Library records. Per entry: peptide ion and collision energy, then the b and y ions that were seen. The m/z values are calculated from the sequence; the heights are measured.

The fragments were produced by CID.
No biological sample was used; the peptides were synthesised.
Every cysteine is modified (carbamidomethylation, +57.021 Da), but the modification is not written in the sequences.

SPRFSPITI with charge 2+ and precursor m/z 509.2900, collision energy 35
(233.150 3000) <y2>, (393.219 200) <b7 2+>, (443.743 10000) <b8 2+>, (575.294 800) <b5>, (785.430 5601) <b7>
(886.478 1500) <b8>

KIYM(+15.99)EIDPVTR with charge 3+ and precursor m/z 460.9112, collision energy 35
(236.648 8389) <y4 2+>, (242.186 645) <b2>, (276.167 968) <y2>, (294.161 3386) <y5 2+>, (341.167 484) <b5 2+>
(350.703 161) <y6 2+>, (375.235 1451) <y3>, (397.709 8550) <b6 2+>, (405.250 1129) <b3>, (472.288 10000) <y4>
(503.749 484) <b8 2+>, (552.285 968) <b4>, (553.284 645) <b9 2+>, (570.274 323) <y9 2+>, (587.315 9355) <y5>
(603.807 161) <b10 2+>, (681.328 3386) <b5>, (794.412 1613) <b6>, (909.439 3386) <b7>

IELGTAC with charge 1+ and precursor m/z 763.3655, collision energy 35
(243.134 300) <b2>, (250.086 600) <y2>, (351.133 1000) <y3>, (356.218 300) <b3>, (408.155 1899) <y4>
(413.239 300) <b4>, (514.287 2100) <b5>, (521.239 10000) <y5>, (585.324 8101) <b6>, (650.281 600) <y6>

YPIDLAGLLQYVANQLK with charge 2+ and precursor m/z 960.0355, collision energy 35
(374.207 400) <b3>, (388.255 600) <y3>, (482.267 600) <y8 2+>, (489.234 2500) <b4>, (502.298 2400) <y4>
(538.809 500) <y9 2+>, (573.336 3999) <y5>, (595.351 400) <y10 2+>, (602.318 1300) <b5>, (623.861 300) <y11 2+>
(659.380 700) <y12 2+>, (672.404 5400) <y6>, (673.356 3101) <b6>, (715.922 900) <y13 2+>, (730.377 1600) <b7>
(773.435 300) <y14 2+>, (829.977 3101) <y15 2+>, (835.467 5298) <y7>, (843.461 3401) <b8>, (878.504 1600) <y16 2+>
(956.545 200) <b9>, (963.526 300) <y8>, (1076.610 7998) <y9>, (1084.604 2500) <b10>, (1189.694 2300) <y10>
(1246.715 10000) <y11>, (1247.667 6802) <b11>, (1317.753 5200) <y12>, (1346.735 3101) <b12>, (1417.773 1400) <b13>
(1430.837 3201) <y13>, (1531.816 500) <b14>, (1545.864 2200) <y14>, (1658.948 1000) <y15>, (1659.874 1200) <b15>
(1772.958 400) <b16>